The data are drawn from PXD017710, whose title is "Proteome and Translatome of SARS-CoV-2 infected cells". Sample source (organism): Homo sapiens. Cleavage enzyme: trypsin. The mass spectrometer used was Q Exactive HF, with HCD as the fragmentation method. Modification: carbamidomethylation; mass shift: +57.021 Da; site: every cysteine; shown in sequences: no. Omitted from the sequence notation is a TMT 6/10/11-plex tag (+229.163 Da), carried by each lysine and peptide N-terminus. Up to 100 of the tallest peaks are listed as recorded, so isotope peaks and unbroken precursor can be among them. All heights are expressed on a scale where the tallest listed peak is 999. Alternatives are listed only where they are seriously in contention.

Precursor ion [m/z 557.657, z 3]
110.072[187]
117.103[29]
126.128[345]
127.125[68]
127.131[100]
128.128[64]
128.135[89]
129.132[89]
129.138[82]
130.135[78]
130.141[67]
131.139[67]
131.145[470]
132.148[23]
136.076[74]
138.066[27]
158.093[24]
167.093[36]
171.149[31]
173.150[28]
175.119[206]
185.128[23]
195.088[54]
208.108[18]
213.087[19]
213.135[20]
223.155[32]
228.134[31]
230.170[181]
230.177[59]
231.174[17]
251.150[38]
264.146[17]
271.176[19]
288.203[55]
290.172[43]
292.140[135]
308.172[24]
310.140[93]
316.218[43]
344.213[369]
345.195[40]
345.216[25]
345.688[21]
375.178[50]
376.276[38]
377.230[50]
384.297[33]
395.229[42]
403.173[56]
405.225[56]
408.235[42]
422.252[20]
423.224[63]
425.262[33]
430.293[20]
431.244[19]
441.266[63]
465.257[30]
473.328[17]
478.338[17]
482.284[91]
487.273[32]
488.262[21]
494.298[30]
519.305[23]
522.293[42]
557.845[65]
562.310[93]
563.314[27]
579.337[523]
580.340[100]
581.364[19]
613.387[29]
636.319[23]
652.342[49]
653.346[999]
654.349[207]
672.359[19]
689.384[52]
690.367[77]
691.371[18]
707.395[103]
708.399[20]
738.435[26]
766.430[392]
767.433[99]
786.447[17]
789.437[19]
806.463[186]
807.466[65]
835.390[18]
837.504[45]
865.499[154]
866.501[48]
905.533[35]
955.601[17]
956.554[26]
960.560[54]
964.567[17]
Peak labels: imm H = 110.072; reporter = 126.128; reporter = 127.125; reporter = 127.131; reporter = 128.128; reporter = 128.135; reporter = 129.132; reporter = 129.138; reporter = 130.135; reporter = 130.141; reporter = 131.139; reporter = 131.145; reporter isotope = 132.148; y1-NH3+ = 158.093; int. GH-CO = 167.093; y1+ = 175.119; int. GH = 195.088; int. PD = 213.087; y3++ = 213.135; int. HI-CO = 223.155; int. VQ = 228.134; intact tag = 230.170; intact tag isotope = 231.174; int. HI = 251.150; y2-NH3+ = 271.176; y2+ = 288.203; y5++ = 290.172; int. PGH = 292.140; int. GHI = 308.172; int. PPD = 310.140; a1+ = 316.218; b1+ = 344.213; b1+ isotope = 345.216; y6-NH3++ = 345.688; int. PGHI = 405.225; y3-NH3+ = 408.235; int. PPDI = 423.224; y3+ = 425.262; b2+ = 441.266; y4-NH3+ = 465.257; y4+ = 482.284; int. PPDIV = 522.293; y5-NH3+ = 562.310; y5-NH3+ isotope = 563.314; y5+ = 579.337; y5+ isotope = 580.340; b4-NH3+ = 636.319; b4+ = 653.346; b4+ isotope = 654.349; y6-NH3+ = 690.367; y6-NH3+ isotope = 691.371; y6+ = 707.395; y6+ isotope = 708.399; a5+ = 738.435; b5+ = 766.430; b5+ isotope = 767.433; y7-NH3+ = 789.437; y7+ = 806.463; y7+ isotope = 807.466; a6+ = 837.504; b6+ = 865.499; b6+ isotope = 866.501; y8+ = 905.533; b7+ = 964.567
Shortlist:
* NPPDIVVQPGHIR (very high, 99%)
Molecular formula: C72[13C]4H124N21[15N]O20; Monoisotopic mass: 1669.9467 Da; Cleavages seen: 11 of 12; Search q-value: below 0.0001; Organism: Homo sapiens; Observed mass: 1669.949 Da; Residues whose order the peaks leave open: P3-D4